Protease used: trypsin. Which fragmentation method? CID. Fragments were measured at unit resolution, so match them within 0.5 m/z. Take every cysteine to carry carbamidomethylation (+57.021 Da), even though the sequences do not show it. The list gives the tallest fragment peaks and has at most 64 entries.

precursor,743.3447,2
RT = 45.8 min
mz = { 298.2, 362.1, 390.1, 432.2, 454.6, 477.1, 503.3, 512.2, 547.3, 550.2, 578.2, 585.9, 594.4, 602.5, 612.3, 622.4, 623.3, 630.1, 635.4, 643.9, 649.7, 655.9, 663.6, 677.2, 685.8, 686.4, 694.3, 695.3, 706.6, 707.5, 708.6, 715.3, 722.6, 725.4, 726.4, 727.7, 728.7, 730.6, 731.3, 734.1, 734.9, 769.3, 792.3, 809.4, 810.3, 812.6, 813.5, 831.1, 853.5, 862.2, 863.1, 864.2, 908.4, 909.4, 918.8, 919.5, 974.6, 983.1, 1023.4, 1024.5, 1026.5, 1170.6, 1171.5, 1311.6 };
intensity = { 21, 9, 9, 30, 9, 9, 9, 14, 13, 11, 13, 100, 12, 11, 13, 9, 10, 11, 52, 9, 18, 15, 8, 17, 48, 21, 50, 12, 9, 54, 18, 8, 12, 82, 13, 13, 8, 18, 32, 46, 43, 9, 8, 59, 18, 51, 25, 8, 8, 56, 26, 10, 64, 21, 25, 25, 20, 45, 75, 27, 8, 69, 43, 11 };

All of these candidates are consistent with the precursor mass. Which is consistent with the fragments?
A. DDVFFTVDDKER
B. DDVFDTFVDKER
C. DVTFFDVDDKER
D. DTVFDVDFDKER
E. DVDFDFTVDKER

The peptide is DTVFDVDFDKER (D). Per candidate, the matched b and y ions number 8 for A, 6 for B, 10 for C, 17 for D and 6 for E.

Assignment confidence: 99%
What each peak is: 432.2 (y3) | 547.3 (y4) | 694.3 (y5) | 809.4 (y6) | 908.4 (y7) | 1023.4 (y8) | 512.2 (y8++) | 1170.6 (y9) | 585.9 (y9++) | 635.4 (y10++) | 685.8 (y11++) | 578.2 (b5) | 792.3 (b7) | 1311.6 (b11) | 298.2 (b3-H2O) | 550.2 (a5) | 1026.5 (a9) | 734.1 (precursor-H2O++) | 695.3 (y5 iso1) | 810.3 (y6 iso1) | 909.4 (y7 iso1) | 1024.5 (y8 iso1) | 1171.5 (y9 iso1)